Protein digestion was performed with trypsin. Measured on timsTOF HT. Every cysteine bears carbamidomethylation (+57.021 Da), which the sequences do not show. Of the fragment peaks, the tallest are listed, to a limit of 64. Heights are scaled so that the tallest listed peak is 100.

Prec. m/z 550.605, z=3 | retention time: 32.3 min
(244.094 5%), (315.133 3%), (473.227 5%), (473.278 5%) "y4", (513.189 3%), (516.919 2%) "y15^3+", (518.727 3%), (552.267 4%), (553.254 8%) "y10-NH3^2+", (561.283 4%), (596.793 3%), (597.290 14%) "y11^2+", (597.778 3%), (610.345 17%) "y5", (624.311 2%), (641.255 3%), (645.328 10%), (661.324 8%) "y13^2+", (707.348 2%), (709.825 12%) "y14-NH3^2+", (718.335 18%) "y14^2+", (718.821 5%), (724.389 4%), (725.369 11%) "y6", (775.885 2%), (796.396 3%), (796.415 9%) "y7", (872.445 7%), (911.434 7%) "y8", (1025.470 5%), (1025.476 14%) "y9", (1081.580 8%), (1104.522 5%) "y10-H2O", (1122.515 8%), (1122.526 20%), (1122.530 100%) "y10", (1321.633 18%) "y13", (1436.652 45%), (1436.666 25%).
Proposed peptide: TINGAAPNDAN[Deamidated]HGQLR
Confidence in the match: very strong, 98%
Mods: deamidation on N11
Formula: C67H108N24O25
Intensity explained: 58%
Source protein: Endolysin (A0AB39AID4)
Location: 190-205